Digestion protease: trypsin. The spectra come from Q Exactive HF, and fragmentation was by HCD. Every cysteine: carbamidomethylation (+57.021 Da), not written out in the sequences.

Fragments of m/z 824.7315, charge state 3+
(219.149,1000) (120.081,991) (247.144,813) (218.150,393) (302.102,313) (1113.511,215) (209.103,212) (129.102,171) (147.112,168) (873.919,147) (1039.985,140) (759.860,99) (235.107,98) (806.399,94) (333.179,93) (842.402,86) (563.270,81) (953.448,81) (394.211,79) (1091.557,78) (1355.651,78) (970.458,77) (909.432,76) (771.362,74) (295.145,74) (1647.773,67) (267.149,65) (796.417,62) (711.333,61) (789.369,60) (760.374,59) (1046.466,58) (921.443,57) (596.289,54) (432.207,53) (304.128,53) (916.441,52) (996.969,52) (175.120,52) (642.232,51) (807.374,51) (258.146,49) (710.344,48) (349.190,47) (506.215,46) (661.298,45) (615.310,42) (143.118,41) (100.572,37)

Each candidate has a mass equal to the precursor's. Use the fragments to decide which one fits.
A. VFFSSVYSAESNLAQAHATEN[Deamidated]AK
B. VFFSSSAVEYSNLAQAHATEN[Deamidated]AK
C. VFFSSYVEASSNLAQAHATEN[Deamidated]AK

It is B, VFFSSSAVEYSNLAQAHATEN[Deamidated]AK. For the b and y ions, the match counts are 12 for A, 16 for B and 12 for C.

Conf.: 99%
What each peak is: 120.08 (imm F); 129.10 (y1-H2O); 147.11 (y1); 209.10 (internal-AH); 218.15 (y2); 219.15 (a2); 235.11 (internal-FS); 247.14 (b2); 258.15 (internal-SAV); 267.15 (internal-FF-CO); 295.15 (internal-FF); 333.18 (y3); 394.21 (b3); 563.27 (y5); 759.86 (y14^2); 771.36 (y7); 842.40 (y8); 873.92 (y16^2); 909.43 (y17^2); 970.46 (y9); 996.97 (b19-H2O^2); 1039.99 (y20^2); 1113.51 (y21^2); 1355.65 (y13); 1647.77 (y15)